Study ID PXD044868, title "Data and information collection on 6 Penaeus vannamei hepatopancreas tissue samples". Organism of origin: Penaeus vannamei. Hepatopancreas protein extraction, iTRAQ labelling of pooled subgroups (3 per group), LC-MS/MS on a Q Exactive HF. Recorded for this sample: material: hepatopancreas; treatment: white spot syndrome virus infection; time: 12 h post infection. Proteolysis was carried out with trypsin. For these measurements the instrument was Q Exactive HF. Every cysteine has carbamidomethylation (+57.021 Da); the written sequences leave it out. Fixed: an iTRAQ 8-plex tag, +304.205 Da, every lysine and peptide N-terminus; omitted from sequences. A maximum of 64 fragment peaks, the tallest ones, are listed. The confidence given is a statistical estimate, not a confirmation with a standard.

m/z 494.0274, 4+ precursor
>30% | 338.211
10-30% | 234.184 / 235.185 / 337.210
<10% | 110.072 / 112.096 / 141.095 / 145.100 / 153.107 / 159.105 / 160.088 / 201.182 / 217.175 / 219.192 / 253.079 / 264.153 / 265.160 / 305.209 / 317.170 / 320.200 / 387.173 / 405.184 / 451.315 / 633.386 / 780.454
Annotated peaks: y1+ = 451.315, b3+ = 633.386, b4+ = 780.454, immonium H = 110.072
Ranking:
1) TINFHAPGENHK, probability 90%
Mods: only the fixed ones | Calculated mass: 1972.0740 Da | Share of listed intensity explained: 7% | Bonds covered: 3 of 11 | Source protein: glutamine--tRNA ligase (C7M84_002132, A0A3R7MCN6) | Residues: 219-230 | Species: Penaeus vannamei | Neutral mass: 1972.080 Da | Residues the ladder does not order: T1-N3, H5-H11